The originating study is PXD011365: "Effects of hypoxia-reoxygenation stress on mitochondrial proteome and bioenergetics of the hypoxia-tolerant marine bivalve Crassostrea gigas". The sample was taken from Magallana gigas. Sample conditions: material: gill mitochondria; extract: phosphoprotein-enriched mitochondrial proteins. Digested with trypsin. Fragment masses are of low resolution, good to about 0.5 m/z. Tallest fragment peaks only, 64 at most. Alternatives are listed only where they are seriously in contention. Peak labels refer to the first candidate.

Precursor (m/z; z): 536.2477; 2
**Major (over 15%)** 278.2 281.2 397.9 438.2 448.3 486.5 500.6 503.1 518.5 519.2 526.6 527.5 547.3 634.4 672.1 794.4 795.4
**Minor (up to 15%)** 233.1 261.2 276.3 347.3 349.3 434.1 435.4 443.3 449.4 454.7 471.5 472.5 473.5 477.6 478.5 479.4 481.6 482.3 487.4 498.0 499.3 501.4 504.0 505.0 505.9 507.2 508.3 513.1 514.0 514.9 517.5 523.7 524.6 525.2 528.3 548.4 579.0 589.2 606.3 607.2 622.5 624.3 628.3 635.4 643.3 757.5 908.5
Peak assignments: 261.2 (b2-NH3); 276.3 (y2); 278.2 (b2); 347.3 (y3); 397.9 (y7²⁺); 438.2 (b3); 448.3 (y4); 449.4 (y4+i); 454.7 (y8²⁺); 507.2 (b4-H2O); 525.2 (b4); 527.5 (p-H2O²⁺); 547.3 (y5); 548.4 (y5+i); 606.3 (b5-H2O); 624.3 (b5); 634.4 (y6); 635.4 (y6+i); 794.4 (y7); 795.4 (y7+i); 908.5 (y8)
Peptide matches:
  YNC[Carbamidomethyl]SVTATR: 99%
Theoretical neutral mass: 1070.4815 Da; Mass error: -0.6 ppm; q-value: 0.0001; Order not fixed by the main ion series: T8-R9